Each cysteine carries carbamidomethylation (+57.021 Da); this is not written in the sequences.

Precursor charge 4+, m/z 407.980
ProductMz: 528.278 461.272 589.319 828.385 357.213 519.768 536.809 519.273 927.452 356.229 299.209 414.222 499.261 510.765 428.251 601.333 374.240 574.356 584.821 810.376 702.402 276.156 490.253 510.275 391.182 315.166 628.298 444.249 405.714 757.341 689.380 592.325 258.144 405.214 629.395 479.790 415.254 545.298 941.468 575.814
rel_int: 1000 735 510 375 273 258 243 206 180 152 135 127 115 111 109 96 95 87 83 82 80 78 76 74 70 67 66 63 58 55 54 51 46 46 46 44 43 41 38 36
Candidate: KVAEENRLDISQVK
Confidence: firm
Molecular formula: C69H121N21O24; Bonds covered: 9 of 13; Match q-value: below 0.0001; Precursor neutral mass: 1627.891 Da; Order not shown by the fragments: K1-A3, Q12-K14
Peaks accounted for: 299.21 (b3); 315.17 (internal-SQV); 356.23 (y3-H2O); 357.21 (y3-NH3); 374.24 (y3); 405.21 (b7-H2O^2); 414.22 (b7^2); 428.25 (b4); 444.25 (y4-NH3); 461.27 (y4); 479.79 (y8^2); 499.26 (internal-NRLD); 519.27 (b9-H2O^2); 519.77 (b9-NH3^2); 528.28 (b9^2); 536.81 (y9^2); 574.36 (y5); 575.81 (b10-H2O^2); 584.82 (b10^2); 592.33 (y10-H2O^2); 601.33 (y10^2); 689.38 (y6)
Looks chimeric with: LIVVDEK (2+, m/z 408.25): 276.16 (y2); 391.18 (y3); 490.25 (y4); 589.32 (y5); 702.40 (y6)

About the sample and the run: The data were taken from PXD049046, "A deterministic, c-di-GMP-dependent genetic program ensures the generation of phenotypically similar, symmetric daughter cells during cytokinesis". The biological source of the sample is Myxococcus xanthus. Conditions of this sample: material: cells; treatment: biotin 100 µM and cephalexin 35 µg/ml; time: 4 h; medium: 1% CTT liquid medium; extract: streptavidin enrichment of biotinylated proteins, on-bead tryptic digest. Protein digestion was performed with trypsin. Data were collected with HCD fragmentation on Orbitrap Exploris 480.